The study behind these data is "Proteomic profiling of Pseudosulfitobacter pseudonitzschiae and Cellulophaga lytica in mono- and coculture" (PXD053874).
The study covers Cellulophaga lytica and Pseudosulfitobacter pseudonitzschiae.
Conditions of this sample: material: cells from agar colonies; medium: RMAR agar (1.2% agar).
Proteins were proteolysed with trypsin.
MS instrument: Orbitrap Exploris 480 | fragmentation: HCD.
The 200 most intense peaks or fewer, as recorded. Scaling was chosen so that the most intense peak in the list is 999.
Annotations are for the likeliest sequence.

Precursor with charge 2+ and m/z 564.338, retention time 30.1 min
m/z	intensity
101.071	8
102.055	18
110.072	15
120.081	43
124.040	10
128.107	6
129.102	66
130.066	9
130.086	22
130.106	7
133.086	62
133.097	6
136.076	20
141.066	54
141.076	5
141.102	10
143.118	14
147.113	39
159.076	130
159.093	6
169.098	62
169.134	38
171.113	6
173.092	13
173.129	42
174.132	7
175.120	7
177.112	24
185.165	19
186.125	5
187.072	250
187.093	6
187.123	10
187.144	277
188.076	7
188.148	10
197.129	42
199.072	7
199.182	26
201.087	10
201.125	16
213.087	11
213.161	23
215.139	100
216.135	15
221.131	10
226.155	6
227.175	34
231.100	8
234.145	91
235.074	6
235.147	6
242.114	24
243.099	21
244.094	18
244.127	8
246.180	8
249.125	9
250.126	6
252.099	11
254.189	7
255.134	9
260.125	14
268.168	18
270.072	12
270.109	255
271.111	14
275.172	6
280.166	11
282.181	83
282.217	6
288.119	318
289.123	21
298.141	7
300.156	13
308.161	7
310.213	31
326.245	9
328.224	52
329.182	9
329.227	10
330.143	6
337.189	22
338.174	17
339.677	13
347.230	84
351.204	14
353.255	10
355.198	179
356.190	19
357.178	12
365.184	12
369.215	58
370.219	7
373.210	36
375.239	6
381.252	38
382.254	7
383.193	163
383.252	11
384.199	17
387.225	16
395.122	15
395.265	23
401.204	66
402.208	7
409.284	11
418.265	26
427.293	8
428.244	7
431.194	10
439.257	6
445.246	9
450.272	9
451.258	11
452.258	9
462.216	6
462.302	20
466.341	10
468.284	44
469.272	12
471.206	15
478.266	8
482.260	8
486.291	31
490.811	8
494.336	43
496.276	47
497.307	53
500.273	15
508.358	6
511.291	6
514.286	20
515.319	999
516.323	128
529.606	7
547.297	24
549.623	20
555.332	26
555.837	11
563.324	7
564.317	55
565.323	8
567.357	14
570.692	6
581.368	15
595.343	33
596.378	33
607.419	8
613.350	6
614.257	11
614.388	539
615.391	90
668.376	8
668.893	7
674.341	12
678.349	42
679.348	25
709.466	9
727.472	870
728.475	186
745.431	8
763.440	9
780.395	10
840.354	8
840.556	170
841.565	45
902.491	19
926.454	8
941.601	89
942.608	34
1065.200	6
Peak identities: 147.113 is y1 +K, 234.145 is y2 +S, 347.230 is y3 +L, 418.265 is y4 +A, 515.319 is y5 +P, 614.388 is y6 +V, 727.472 is y7 +L, 840.556 is y8 +I, 941.601 is y9 +T, 187.072 is b2 +GE, 288.119 is b3 +T, 401.204 is b4 +I, 514.286 is b5 +L, 613.350 is b6 +V, 129.102 is y1-H2O, 130.086 is y1-NH3, 216.135 is y2-H2O, 497.307 is y5-H2O, 596.378 is y6-H2O, 709.466 is y7-H2O, 462.302 is y9-H2O^2, 270.109 is b3-H2O, 383.193 is b4-H2O, 496.276 is b5-H2O, 595.343 is b6-H2O, 763.440 is b8-H2O, 159.076 is a2, 260.125 is a3, 373.210 is a4, 486.291 is a5, 555.332 is parent-H2O^2, 141.102 is internal-PA-CO, 169.098 is internal-PA, 169.134 is internal-VP-CO, 173.129 is internal-LS-CO, 185.165 is internal-LV-CO, 187.144 is internal-TI-CO, 197.129 is internal-VP, 199.182 is internal-IL-CO, 201.125 is internal-LS, 213.087 is internal-ET-H2O, 213.161 is internal-LV, 215.139 is internal-TI, 227.175 is internal-IL, 231.100 is internal-ET, 268.168 is internal-VPA, 282.181 is internal-PAL, 310.213 is internal-LVP, 326.245 is internal-ILV, 328.224 is internal-TIL, 369.215 is internal-PALS, 381.252 is internal-LVPA, 427.293 is internal-TILV, 102.055 is immonium E, 130.106 is y1-H2O isotope, 174.132 is internal-LS-CO isotope, 188.148 is internal-TI-CO isotope, 235.147 is y2 isotope, 271.111 is b3-H2O isotope, 289.123 is b3 isotope, 329.227 is internal-TIL isotope, 370.219 is internal-PALS isotope, 382.254 is internal-LVPA isotope, 384.199 is b4-H2O isotope, 402.208 is b4 isotope, 516.323 is y5 isotope, 555.837 is parent-H2O^2 isotope, 615.391 is y6 isotope, 728.475 is y7 isotope, 841.565 is y8 isotope, 942.608 is y9 isotope
Putative peptide: GETILVPALSK
Est. probability: 99%
Theoretical neutral mass: 1126.6598 Da
Matched intensity: 80%
Backbone bonds with an ion: 9 of 10
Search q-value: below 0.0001
Protein match: Phosphohexomutase (Celly_0511, F0RA17)
Protein positions: 294-304
Species: Cellulophaga lytica
Order not fixed by the main ion series: G1-E2